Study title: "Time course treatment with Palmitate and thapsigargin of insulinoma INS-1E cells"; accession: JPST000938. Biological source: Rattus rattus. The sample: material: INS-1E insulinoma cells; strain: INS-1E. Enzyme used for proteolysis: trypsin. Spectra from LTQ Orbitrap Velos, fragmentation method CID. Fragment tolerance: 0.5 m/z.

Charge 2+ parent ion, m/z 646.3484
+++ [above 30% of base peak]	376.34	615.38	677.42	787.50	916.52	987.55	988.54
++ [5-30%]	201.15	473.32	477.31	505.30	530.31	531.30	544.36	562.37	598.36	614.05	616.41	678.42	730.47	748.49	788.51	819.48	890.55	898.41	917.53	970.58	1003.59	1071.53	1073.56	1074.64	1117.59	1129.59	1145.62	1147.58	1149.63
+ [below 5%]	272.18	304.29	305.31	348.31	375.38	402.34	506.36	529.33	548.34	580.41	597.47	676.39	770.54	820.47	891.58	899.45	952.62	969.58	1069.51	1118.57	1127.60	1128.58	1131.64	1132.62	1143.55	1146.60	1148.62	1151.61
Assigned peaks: 402.34 (y3), 473.32 (y4), 615.38 (y6), 787.50 (y8), 916.52 (y9), 376.34 (b1), 505.30 (b2), 562.37 (b3), 677.42 (b4), 748.49 (b5), 819.48 (b6), 890.55 (b7), 1003.59 (b8), 1117.59 (b9), 272.18 (y2-NH3), 598.36 (y6-NH3), 770.54 (y8-NH3), 898.41 (y9-H2O), 348.31 (a1), 477.31 (a2), 544.36 (y5 or b3-H2O), 506.36 (b2 M+1), 616.41 (y6 M+1), 678.42 (b4 M+1), 788.51 (y8 M+1), 820.47 (b6 M+1), 891.58 (b7 M+1), 917.53 (y9 M+1), 1118.57 (b9 M+1)
Hits:
1. [iTRAQ8plex]-AEGDAAALNR, very high
Calculated monoisotopic mass: 1290.6835 Da; Precursor mass error: -1.0 ppm; Intensity explained: 60%; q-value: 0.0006; Residues the ladder does not order: none